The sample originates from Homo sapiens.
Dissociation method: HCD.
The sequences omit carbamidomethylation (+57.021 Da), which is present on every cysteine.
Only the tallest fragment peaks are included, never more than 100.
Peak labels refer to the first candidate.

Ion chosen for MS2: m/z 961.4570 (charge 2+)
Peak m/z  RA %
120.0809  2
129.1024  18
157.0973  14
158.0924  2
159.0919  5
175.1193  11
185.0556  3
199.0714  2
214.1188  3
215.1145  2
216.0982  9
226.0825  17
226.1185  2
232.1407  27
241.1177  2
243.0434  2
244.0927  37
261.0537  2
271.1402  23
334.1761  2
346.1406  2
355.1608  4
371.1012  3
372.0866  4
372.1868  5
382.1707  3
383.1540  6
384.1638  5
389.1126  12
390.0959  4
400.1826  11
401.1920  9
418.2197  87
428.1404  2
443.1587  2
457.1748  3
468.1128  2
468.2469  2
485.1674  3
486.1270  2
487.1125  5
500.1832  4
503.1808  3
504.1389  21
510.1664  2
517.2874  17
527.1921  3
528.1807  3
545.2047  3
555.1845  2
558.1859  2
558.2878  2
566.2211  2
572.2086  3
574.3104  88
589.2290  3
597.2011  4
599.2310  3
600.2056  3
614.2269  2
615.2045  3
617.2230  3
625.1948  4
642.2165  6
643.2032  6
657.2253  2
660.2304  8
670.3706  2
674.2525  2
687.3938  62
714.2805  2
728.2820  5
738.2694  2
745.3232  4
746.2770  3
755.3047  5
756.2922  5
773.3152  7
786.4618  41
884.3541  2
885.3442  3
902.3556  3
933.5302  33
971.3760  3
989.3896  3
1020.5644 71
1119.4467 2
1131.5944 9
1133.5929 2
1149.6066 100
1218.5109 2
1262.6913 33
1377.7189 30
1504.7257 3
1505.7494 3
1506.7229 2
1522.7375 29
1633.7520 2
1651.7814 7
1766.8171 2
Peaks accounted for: 175.1193 y1, 232.1407 y2, 418.2197 y3, 517.2874 y4, 574.3104 y5, 687.3938 y6, 786.4618 y7, 933.5302 y8, 1020.5644 y9, 1149.6066 y10, 1262.6913 y11, 1377.7189 y12, 545.2047 b4, 660.2304 b5, 773.3152 b6, 902.3556 b7, 989.3896 b8, 158.0924 y1-NH3, 215.1145 y2-NH3, 401.1920 y3-NH3, 670.3706 y6-NH3, 1131.5944 y10-H2O, 527.1921 b4-H2O, 528.1807 b4-NH3, 642.2165 b5-H2O, 643.2032 b5-NH3, 755.3047 b6-H2O, 756.2922 b6-NH3, 884.3541 b7-H2O, 971.3760 b8-H2O, 1218.5109 b10-NH3, 745.3232 a6, 129.1024 internal-GV-CO, 157.0973 internal-GV, 216.0982 internal-NE-CO, 226.0825 internal-NE-H2O, 244.0927 internal-NE, 334.1761 internal-SFV, 120.0809 imm. F, 159.0919 imm. W
Proposed peptides:
- (ac)-VNECDIESFVLGVWGR: secure
Molecular formula: C85H128N22O27S
Precursor error: -2.4 ppm
Explained intensity: 75%
Taxon: Homo sapiens
Order not fixed by the main ion series: V1-C4